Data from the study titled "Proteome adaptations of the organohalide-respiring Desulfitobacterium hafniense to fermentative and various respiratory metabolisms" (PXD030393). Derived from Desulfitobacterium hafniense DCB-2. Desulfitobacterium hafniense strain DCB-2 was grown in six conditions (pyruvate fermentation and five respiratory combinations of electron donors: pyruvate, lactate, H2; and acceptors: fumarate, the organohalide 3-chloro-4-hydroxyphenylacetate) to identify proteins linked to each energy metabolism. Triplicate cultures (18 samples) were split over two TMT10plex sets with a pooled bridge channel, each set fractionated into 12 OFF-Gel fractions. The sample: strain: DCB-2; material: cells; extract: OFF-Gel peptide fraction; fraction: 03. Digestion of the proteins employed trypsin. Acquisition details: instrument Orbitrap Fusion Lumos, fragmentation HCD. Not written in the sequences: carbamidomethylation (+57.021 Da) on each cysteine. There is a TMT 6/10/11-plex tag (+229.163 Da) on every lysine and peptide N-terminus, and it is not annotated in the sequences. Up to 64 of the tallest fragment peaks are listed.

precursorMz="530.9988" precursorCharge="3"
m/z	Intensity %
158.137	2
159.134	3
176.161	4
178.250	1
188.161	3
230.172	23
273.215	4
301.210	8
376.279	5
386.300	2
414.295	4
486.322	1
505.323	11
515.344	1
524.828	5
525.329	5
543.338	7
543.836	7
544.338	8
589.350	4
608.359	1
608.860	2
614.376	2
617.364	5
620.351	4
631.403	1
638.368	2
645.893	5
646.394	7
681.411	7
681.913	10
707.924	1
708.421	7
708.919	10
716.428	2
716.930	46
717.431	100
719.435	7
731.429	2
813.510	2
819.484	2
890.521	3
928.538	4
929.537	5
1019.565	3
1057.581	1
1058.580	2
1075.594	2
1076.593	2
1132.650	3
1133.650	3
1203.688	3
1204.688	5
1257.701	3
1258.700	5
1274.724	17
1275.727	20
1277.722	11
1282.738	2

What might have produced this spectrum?
AIEAKDEK
Probability correct: 0.99
Next best: none

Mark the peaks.
230.172 [intact tag] | 273.215 [a1] | 301.210 [b1] | 376.279 [y1] | 386.300 [a2] | 414.295 [b2] | 486.322 [b5 2+] | 505.323 [y2] | 515.344 [a3] | 524.828 [y5 2+] | 525.329 [b3-H2O] | 543.338 [b3] | 543.836 [b6 2+] | 544.338 [b6 2+ M+1] | 589.350 [y6 2+] | 608.359 [b7 2+] | 608.860 [b7 2+ M+1] | 614.376 [b4] | 620.351 [y3] | 645.893 [y7 2+] | 646.394 [y7 2+ M+1]

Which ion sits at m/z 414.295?
m/z 414.295, ion b2, the first 2 residues (AI), charge 1+.

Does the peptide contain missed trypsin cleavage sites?
Yes: after K5 (1 in all).

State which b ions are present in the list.
b1, b2, b3, b4, b5, b6 and b7.

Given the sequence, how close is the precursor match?
+9.3 ppm, based on a calculated m/z of 530.9938.